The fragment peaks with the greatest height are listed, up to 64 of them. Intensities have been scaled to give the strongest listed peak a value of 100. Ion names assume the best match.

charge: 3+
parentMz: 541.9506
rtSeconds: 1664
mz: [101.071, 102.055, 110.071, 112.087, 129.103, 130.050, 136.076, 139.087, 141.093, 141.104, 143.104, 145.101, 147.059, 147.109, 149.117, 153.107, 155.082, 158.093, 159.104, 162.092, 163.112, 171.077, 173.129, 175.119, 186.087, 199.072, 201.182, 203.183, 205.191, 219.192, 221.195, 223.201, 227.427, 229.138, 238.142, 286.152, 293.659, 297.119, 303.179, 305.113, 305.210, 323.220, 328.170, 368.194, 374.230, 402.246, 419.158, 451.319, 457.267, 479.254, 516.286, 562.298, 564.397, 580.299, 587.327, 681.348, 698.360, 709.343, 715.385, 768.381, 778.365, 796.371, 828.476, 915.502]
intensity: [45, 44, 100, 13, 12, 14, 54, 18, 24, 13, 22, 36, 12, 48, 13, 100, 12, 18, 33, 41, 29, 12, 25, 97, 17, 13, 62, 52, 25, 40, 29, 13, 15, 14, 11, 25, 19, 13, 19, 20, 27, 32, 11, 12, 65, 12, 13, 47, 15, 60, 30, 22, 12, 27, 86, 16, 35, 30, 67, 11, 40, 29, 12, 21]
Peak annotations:
175.119,y1+
587.327,y5+
715.385,y6+
479.254,b1+
101.071,immonium Q
102.055,immonium E
778.365,b4-H2O+
698.360,y6-NH3+
709.343,b3+
516.286,y4+
796.371,b4+
580.299,b2+
286.152,y2-NH3+
562.298,b2-H2O+
915.502,y8+
303.179,y2+
158.093,y1-NH3+
681.348,a3+
112.087,immonium R-NH3
828.476,y7+
402.246,y3+
768.381,a4+
Top hit: [iTRAQ8plex]-C[Propionamide]TESLQANVQR
Estimated confidence: probable, 90%
PTMs: an iTRAQ 8-plex tag on the N-terminus and propionamide on C1 | Chemical formula: C59[13C]7H114N21[15N]O23S | Calculated mass: 1622.8353 Da | Error: -3.3 ppm | Share of listed intensity explained: 39% | Backbone bonds with an ion: 10 of 10 | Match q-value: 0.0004 | Precursor neutral mass: 1622.830 Da | Order not fixed by the main ion series: none

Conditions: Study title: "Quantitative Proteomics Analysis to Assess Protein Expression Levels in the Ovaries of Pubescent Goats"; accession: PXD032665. Source organism: Capra hircus. Recorded for this sample: strain: Anhui white goat; material: ovary; itraq mix: prepubertal and pubertal ovaries. Protease: trypsin. The instrument used was Q Exactive HF.